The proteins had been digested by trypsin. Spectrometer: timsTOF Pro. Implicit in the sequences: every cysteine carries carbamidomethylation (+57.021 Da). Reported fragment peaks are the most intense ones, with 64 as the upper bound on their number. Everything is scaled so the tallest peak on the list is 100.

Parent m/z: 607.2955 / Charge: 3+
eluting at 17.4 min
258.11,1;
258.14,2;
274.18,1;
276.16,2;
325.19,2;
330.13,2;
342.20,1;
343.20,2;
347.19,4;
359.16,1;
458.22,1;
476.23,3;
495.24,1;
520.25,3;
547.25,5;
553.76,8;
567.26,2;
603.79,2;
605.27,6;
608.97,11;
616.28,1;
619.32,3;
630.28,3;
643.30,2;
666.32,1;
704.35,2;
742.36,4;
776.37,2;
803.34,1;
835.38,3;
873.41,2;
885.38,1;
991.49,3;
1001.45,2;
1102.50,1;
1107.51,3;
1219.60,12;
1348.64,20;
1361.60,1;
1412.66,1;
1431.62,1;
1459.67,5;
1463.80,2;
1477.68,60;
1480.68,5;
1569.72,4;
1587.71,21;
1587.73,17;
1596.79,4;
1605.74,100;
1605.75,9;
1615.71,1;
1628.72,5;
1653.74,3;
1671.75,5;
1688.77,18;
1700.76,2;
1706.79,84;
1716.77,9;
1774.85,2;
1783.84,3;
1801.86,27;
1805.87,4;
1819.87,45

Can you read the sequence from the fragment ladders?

Neutral mass 1818.865 Da (precursor m/z 607.2955, 3+).

y-ion series, C-terminus onward, starting at 19.018 (water plus a proton):
y2 276.16: +257.14 = possibly E + K, or R + T
y3 347.19: +71.03 = A
y4 476.23: +129.04 = E
y5 605.27: +129.04 = E
y6 704.35: +99.08 = V
y7 835.38: +131.03 = M
y8 991.49: +156.11 = R
y10 1219.60: +228.11 = possibly D + L/I, or E + V, or M + P
y11 1348.64: +129.04 = E
y12 1477.68: +129.04 = E
y13 1605.74: +128.06 = Q
y14 1706.79: +101.05 = T
From the last y ion up to MH+: 113.08 = L/I

These singly charged ions give only part of the sequence: LTQEE[228.11 Da]RMVEEA[257.14 Da]. Any L could be I.

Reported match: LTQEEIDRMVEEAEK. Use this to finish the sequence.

228.11: ID, 228.111 by calculation
257.14: EK, 257.138 by calculation
Its calculated mass is 1818.867 Da, and the precursor gives 1818.865.

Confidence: confident
Annotation: 258.11 (internal QE), 258.14 (y(2)-H2O+), 276.16 (y(2)+), 325.19 (b(3)-H2O+), 330.13 (internal EEA), 343.20 (b(3)+), 347.19 (y(3)+), 359.16 (internal TQE), 458.22 (y(4)-H2O+), 476.23 (y(4)+), 553.76 (y(9)++), 605.27 (y(5)+), 704.35 (y(6)+), 835.38 (y(7)+), 991.49 (y(8)+), 1219.60 (y(10)+), 1348.64 (y(11)+), 1459.67 (y(12)-H2O+), 1477.68 (y(12)+), 1587.73 (y(13)-H2O+), 1605.74 (y(13)+), 1688.77 (y(14)-H2O+), 1706.79 (y(14)+), 1819.87 (precursor+)